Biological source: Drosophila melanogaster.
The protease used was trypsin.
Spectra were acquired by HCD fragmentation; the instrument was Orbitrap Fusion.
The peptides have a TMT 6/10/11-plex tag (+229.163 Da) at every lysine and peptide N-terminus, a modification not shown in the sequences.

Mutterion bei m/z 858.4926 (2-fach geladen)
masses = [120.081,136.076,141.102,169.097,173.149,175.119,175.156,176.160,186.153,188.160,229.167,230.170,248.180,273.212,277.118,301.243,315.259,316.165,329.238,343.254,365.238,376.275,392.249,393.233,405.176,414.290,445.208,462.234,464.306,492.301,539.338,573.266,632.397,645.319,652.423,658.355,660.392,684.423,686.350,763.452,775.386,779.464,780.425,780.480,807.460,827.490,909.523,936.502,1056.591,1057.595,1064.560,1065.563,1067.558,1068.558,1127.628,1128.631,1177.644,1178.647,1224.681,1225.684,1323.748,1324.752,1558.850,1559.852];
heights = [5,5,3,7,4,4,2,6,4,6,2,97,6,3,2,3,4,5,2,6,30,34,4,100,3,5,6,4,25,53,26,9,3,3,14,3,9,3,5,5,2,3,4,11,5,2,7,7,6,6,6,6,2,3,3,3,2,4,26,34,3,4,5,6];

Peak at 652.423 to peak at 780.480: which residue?
The spacing comes out at 128.057. That corresponds to glutamine (Q), residue mass 128.059.

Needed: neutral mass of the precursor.
1714.971 Da; that is (m/z − 1.00728) times 2.

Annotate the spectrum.
376.275 [y1 +K]; 539.338 [y2 +Y]; 652.423 [y3 +L]; 780.480 [y4 +Q]; 909.523 [y5 +E]; 1056.591 [y6 +F]; 1127.628 [y7 +A]; 1224.681 [y8 +P]; 1323.748 [y9 +V]; 393.233 [b1 +Y]; 492.301 [b2 +V]; 660.392 [b4 +PA]; 807.460 [b5 +F]; 936.502 [b6 +E]; 1064.560 [b7 +Q]; 1177.644 [b8 +L]; 763.452 [y4-NH3]; 365.238 [a1]; 464.306 [a2]; 632.397 [a4]; 779.464 [a5]; 141.102 [internal PA-CO]; 169.097 [internal PA]; 277.118 [internal FE]; 316.165 [internal PAF]; 405.176 [internal FEQ]; 445.208 [internal PAFE]; 573.266 [internal PAFEQ]; 686.350 [internal PAFEQL]; 120.081 [immonium F]; 136.076 [immonium Y]; 230.170 [whole tag]; 1057.595 [y6 iso1]; 1065.563 [b7 iso1]; 1128.631 [y7 iso1]; 1225.684 [y8 iso1]; 1324.752 [y9 iso1]

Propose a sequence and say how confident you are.
YVPAFEQLYK, probability 99%

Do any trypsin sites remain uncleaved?
The peptide contains none.

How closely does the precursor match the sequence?
The deviation from the calculated m/z of 858.4923 is +0.4 ppm.